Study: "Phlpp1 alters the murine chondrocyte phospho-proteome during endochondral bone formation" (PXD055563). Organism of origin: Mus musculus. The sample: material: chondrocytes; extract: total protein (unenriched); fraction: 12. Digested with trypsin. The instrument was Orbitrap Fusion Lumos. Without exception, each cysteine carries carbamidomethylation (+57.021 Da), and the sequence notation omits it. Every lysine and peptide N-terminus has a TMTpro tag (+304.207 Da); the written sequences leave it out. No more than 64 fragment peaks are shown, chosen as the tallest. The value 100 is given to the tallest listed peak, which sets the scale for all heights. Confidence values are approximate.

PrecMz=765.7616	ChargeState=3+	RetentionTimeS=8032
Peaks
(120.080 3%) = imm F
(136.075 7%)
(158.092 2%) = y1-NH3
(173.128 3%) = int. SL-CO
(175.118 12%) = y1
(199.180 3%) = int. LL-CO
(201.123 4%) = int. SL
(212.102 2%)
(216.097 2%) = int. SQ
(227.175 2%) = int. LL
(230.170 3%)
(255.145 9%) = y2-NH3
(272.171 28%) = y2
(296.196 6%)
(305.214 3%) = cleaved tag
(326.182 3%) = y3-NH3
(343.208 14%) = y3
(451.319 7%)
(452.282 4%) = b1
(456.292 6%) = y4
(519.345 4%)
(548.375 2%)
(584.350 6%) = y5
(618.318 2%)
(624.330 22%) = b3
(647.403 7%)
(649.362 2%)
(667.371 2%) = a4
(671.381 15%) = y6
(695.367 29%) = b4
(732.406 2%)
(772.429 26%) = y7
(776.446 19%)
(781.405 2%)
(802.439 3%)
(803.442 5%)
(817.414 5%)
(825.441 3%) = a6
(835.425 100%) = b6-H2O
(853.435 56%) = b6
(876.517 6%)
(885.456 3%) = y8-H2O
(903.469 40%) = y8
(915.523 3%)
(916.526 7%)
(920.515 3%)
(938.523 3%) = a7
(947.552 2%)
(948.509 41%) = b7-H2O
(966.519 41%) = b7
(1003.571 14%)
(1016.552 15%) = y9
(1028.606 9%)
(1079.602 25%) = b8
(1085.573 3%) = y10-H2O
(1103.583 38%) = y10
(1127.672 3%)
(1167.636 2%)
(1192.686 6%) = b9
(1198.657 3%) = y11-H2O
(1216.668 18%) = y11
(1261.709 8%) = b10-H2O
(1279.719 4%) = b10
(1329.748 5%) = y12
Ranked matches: {"FGDAASLLLSLMTSQIAPR": "firm, 99%"}
Elemental formula: C96[13C]7H172N24[15N]2O30S; Theoretical neutral mass: 2294.2629 Da; Error: +0.0 ppm; Intensity explained: 83%; Protein: Nuclear pore complex protein Nup85 (Nup85, Q8R480); Protein positions: 553-571; Order not shown by the fragments: G2-D3, A5-S6
Probably co-isolated: TIQEVAGYVLIALNTVER (3+), giving 519.345 (b2), 618.318 (y5), 647.403 (b3), 776.446 (b4), 802.439 (y7), 915.523 (y8), 1003.571 (b7), 1028.606 (y9), 1127.672 (y10)